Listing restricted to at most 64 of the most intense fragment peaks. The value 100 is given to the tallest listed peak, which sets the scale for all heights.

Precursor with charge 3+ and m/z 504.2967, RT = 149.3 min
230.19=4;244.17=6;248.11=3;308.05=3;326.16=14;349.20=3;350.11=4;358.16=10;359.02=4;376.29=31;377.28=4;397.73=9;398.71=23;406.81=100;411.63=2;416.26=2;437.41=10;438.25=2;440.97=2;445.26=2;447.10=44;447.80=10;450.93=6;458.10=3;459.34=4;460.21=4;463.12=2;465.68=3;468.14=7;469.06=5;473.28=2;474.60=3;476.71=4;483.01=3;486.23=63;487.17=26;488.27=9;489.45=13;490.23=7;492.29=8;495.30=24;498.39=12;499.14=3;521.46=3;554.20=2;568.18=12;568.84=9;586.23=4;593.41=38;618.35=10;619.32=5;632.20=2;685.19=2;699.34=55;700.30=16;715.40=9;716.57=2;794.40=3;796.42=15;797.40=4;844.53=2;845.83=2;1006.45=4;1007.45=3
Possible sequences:
* DPIPYLPPLEK(tmt)	99%
Modifications: a TMT 6/10/11-plex tag on K11; Elemental formula: C70[13C]4H116N13[15N]O19; Explained intensity: 60%; Backbone bonds with an ion: 7 of 10; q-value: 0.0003; From protein: U1 small nuclear ribonucleoprotein 70 kDa (SNRNP70, P08621); Position in protein: 17-27; Species: Homo sapiens; Measured neutral mass: 1509.868 Da
Identified fragments: 406.81 (y5++), 699.34 (b6+), 447.10 (b8++), 593.41 (y8++), 376.29 (y1+), 398.71 (b7++), 700.30 (b6+ isotope), 796.42 (b7+), 326.16 (b3+), 568.18 (b10++ or b5-H2O+), 498.39 (precursor-H2O+++), 618.35 (y3+), 358.16 (y4++ or y1-H2O+), 715.40 (y4+), 397.73 (y5-H2O++), 619.32 (y3+ isotope), 1006.45 (b9+), 797.40 (b7+ isotope), 586.23 (b5+), 377.28 (y1+ isotope), 1007.45 (b9+ isotope), 716.57 (y4+ isotope)

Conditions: Sample origin: Homo sapiens. The digestion used trypsin. These are CID spectra acquired on Orbitrap Fusion. MS2 resolution: low (0.5 m/z tolerance).